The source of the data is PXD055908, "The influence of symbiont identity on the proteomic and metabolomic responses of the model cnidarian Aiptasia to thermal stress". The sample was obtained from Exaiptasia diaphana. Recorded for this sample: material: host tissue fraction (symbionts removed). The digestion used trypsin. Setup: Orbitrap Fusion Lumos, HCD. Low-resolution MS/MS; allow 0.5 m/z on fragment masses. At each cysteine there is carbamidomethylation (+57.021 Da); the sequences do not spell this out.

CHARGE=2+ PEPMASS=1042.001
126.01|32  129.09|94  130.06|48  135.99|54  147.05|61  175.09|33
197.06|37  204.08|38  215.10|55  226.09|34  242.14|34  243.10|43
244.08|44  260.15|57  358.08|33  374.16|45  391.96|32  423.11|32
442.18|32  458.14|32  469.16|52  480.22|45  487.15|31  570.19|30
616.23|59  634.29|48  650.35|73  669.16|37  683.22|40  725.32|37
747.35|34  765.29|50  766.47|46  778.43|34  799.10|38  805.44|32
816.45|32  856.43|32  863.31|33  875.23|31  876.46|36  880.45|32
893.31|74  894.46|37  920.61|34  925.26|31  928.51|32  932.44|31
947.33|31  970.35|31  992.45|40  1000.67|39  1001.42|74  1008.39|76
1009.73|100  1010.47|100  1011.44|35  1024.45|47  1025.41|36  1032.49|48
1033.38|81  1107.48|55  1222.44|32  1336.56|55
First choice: ELEDM[Oxidation]INDVDKDGLGYIK
Chance of being right: 99%
Close rivals: none close
Formula: C89H143N21O34S
Monoisotopic mass: 2081.9827 Da
Protein match: EF-hand domain-containing protein (A0A913YXA9)
Species: Exaiptasia diaphana
Measured neutral mass: 2081.987 Da
Order not shown by the fragments: E1-L2, G13-L14
Annotated peaks:
y9	1008.39
y8	893.31
y6	650.35
y1	147.05
y2	260.15
y10	1107.48
y12	1336.56
a2	215.10
immonium Y	135.99
b4-H2O	469.16
y7	765.29
b5	634.29
y4	480.22
b2	243.10
y13++	725.32
y8 M+1	894.46
b6 or y7-H2O	747.35
y2-H2O	242.14
y11	1222.44
y3	423.11
y15++	856.43
b4	487.15